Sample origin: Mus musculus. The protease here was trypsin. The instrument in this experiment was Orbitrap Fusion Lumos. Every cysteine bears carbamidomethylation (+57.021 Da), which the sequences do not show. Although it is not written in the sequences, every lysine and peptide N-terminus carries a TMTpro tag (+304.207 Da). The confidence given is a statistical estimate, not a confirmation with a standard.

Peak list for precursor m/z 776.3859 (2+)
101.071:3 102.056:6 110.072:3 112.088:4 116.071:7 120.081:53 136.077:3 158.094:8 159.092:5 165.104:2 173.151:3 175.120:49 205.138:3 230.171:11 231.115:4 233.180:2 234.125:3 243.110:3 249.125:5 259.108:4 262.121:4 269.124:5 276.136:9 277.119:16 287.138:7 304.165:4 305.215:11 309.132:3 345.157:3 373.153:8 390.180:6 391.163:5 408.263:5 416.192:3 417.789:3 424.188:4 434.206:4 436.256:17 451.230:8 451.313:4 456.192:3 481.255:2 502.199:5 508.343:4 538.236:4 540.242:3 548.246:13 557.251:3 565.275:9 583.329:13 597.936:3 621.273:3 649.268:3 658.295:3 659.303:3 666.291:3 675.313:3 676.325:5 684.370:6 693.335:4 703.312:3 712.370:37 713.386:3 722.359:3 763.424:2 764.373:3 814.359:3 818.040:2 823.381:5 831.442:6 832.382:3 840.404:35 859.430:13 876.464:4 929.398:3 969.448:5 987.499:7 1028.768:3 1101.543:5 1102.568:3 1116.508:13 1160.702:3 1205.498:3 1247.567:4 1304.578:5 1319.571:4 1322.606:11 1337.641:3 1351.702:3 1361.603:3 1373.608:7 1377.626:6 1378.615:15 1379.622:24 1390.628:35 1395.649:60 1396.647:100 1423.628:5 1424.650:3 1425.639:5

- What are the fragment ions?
  y1 +R = 175.120; y2 +E = 304.165; y3 +F = 451.230; y4 +N = 565.275; y5 +Q = 693.335; y6 +F = 840.404; y7 +E = 969.448; y8 +F = 1116.508; b1 +M = 436.256; b2 +F = 583.329; b3 +E = 712.370; b4 +F = 859.430; b5 +Q = 987.499; b6 +N = 1101.543; y1-17 = 158.094; y2-17 = 287.138; y3-17 = 434.206; y4-17 = 548.246; y6-17 = 823.381; a1 = 408.263; a3 = 684.370; a4 = 831.442; int. NFE-18 = 373.153; int. FQN = 390.180; int. NFE = 391.163; int. FEF = 424.188; Q immonium = 101.071; E immonium = 102.056; R-17 immonium = 112.088; F immonium = 120.081; intact tag = 305.215

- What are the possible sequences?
  MFEFQNFER
Conf.: near certain, 99%

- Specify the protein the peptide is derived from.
  Mitofusin-2 (Mfn2, Q80U63), residues 335 to 343.

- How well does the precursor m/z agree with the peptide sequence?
  The calculated m/z comes out at 776.3829, for an error of +3.9 ppm.